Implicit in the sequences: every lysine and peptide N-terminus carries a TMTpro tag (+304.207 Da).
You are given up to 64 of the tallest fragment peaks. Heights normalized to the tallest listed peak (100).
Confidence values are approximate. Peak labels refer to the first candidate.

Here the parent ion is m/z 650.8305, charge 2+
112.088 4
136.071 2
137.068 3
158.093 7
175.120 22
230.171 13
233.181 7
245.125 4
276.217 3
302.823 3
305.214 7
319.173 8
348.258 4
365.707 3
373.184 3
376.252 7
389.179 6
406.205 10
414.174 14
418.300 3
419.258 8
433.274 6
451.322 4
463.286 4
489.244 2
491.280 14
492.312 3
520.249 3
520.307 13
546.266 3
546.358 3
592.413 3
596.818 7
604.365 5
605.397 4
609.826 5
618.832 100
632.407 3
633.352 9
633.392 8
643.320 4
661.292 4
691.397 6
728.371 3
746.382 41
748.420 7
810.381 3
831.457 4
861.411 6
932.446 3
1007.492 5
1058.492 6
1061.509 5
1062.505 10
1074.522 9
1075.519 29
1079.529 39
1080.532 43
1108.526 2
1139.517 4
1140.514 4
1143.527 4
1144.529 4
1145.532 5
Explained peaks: {"175.12": "y1+", "319.17": "y3+", "406.21": "y4+", "810.38": "y8+", "376.25": "b1+", "491.28": "b2+", "604.37": "b3+", "691.40": "b4+", "748.42": "b5+", "158.09": "y1-NH3+", "245.13": "y2-NH3+", "389.18": "y4-NH3+", "489.24": "y5-CH4SO+", "546.27": "y6-CH4SO+", "746.38": "y8-CH4SO+", "861.41": "y9-CH4SO+", "831.46": "b6-CH4SO+", "1108.53": "b9-H2O+", "348.26": "a1+", "463.29": "a2+", "618.83": "prec-CH4SO++", "112.09": "Imm-R-NH3", "305.21": "tag ion"}
Matches:
1. ADLSGM[+15.9949]SGSR [very high, 99%]
PTMs: oxidation on M6; Elemental formula: C45[13C]7H90N14[15N]2O20S; Explained intensity: 47%; Cleavages seen: 8 of 9; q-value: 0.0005; Observed mass: 1299.646 Da

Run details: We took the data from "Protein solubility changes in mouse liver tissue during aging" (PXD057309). Sample organism: Mus musculus. The sample: run type: fraction series; material: liver; fraction: 31. Peptides were produced with trypsin as the protease. For these measurements the instrument was Orbitrap Exploris 480 and fragmentation was done by HCD.